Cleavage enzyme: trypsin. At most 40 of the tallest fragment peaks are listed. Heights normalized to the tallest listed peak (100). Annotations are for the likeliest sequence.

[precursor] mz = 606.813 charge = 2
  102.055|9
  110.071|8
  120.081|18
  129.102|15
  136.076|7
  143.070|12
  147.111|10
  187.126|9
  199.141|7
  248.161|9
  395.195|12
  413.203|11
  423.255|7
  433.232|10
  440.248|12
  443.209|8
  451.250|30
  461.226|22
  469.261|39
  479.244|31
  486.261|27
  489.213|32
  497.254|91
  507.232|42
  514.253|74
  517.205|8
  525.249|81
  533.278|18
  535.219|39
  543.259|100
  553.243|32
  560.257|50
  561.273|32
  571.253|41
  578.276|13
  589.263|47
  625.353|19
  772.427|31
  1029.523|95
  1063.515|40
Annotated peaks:
ion	m/z
y1 +K	147.111
y2 +T	248.161
y5 +YTL	625.353
y6 +F	772.427
y1-H2O	129.102
imm(F)	120.081
imm(Y)	136.076
Sequence: [-17.0265]-QDTIFYTLTK
Confidence: highly likely
Other candidates: none
Formula: C57H85N11O18; Monoisotopic mass: 1211.6074 Da; Matched intensity: 9%; Backbone bonds with an ion: 4 of 9; Residues the ladder does not order: Q1-I4, Y6-L8